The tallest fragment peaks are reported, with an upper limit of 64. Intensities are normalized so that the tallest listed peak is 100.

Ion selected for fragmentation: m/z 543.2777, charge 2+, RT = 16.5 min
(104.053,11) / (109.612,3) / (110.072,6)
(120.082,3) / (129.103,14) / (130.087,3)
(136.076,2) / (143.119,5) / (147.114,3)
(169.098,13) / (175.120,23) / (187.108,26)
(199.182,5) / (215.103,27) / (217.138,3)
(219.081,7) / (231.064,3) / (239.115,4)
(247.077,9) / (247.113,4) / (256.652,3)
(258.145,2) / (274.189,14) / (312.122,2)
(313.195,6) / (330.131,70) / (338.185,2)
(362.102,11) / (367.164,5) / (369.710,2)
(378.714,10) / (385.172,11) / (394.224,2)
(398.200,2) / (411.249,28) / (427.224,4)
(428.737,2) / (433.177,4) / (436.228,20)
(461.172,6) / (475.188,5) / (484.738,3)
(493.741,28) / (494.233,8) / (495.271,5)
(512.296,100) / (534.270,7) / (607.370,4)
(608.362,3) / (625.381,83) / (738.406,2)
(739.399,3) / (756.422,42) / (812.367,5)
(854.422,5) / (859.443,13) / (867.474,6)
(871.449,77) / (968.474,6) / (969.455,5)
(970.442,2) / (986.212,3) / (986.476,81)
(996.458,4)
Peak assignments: 175.120 -> y1; 274.189 -> y2; 411.249 -> y3; 512.296 -> y4; 256.652 -> y4++; 625.381 -> y5; 313.195 -> y5++; 756.422 -> y6; 378.714 -> y6++; 871.449 -> y7; 436.228 -> y7++; 986.476 -> y8; 493.741 -> y8++; 215.103 -> b2; 330.131 -> b3; 461.172 -> b4; 812.367 -> b7; 394.224 -> y3-NH3; 495.271 -> y4-NH3; 607.370 -> y5-H2O; 738.406 -> y6-H2O; 739.399 -> y6-NH3; 369.710 -> y6-H2O++; 854.422 -> y7-NH3; 427.224 -> y7-H2O++; 968.474 -> y8-H2O; 969.455 -> y8-NH3; 484.738 -> y8-H2O++; 312.122 -> b3-H2O; 187.108 -> a2; 433.177 -> a4; 534.270 -> p-H2O++; 219.081 -> internal DM-CO; 231.064 -> internal DD; 239.115 -> internal TH; 247.077 -> internal DM; 338.185 -> internal THV; 362.102 -> internal DDM; 475.188 -> internal DDML; 104.053 -> imm M; 110.072 -> imm H
Interpretation: VDDMLTHVR [firm, 99%]
Mods: none; Calculated mass: 1084.5335 Da; Mass error: +6.7 ppm; Matched intensity: 86%; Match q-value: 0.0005; Residues whose order the peaks leave open: none

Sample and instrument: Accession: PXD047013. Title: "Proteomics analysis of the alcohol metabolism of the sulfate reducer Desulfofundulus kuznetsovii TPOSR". Sample species: Desulfofundulus sp. TPOSR. Conditions of this sample: strain: TPOSR (DSM 110707); genome: GCF_011393055.1; material: cells; treatment: methanol (20 mM) as electron donor; time: mid-exponential phase. For digestion, trypsin was used. Data were collected with HCD fragmentation on Orbitrap Exploris 480.